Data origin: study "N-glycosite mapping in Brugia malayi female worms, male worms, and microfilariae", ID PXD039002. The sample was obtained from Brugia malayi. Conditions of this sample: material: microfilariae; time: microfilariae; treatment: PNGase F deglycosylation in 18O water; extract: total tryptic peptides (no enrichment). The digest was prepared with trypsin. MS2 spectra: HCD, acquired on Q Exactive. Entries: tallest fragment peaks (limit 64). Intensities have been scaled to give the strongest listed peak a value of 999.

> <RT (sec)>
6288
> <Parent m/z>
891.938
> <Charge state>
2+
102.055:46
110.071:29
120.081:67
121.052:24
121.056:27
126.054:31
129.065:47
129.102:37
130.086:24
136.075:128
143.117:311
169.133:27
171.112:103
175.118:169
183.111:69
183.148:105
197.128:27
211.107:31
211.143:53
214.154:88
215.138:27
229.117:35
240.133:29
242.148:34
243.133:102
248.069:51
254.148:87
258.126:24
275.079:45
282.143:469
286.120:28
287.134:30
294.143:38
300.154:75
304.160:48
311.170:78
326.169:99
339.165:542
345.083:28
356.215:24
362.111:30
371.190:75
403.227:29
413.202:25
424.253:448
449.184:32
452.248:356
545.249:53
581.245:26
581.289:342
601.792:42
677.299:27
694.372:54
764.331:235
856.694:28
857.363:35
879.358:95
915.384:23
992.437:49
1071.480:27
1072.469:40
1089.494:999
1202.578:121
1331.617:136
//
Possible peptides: {"(-17.03)-QVAGIELPLDSC(+57.02)NVER": "99%"}
Formula: C75H123N21O27S | Explained intensity: 88% | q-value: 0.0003 | Protein: Bm5274 (Bm5274, A0A0H5S905) | Location: 75-90 | Neutral mass: 1781.861 Da | Stretches of unproven order: Q1-V2, C12-N13
Ions assigned:
* 1089.494 = y9
* 339.165 = b4
* 282.143 = b3
* 424.253 = a5
* 452.248 = b5
* 581.289 = b6
* 143.117 = int. VA-CO
* 764.331 = y6
* 175.118 = y1
* 1331.617 = y11
* 1202.578 = y10
* 183.148 = int. LP-CO
* 171.112 = int. VA
* 243.133 = int. IE
* 326.169 = int. PLD
* 879.358 = y7
* 254.148 = a3
* 311.170 = a4
* 371.190 = int. AGIE
* 300.154 = int. GIE
* 183.111 = a2
* 694.372 = b7
* 211.143 = int. LP
* 545.249 = y9^2+
* 248.069 = int. SC(+57.02)
* 992.437 = y8
* 304.160 = y2
* 129.065 = int. AG
* 102.055 = imm E
* 275.079 = int. C(+57.02)N
* 601.792 = y10^2+
* 1072.469 = y9-NH3
* 229.117 = int. LD
* 242.148 = int. AGI
* 211.107 = b2
* 287.134 = y2-NH3
* 362.111 = int. SC(+57.02)N
* 403.227 = y3
* 215.138 = int. IE-CO
* 1071.480 = y9-H2O
* 677.299 = y5
* 413.202 = int. PLDS
* 356.215 = int. IEL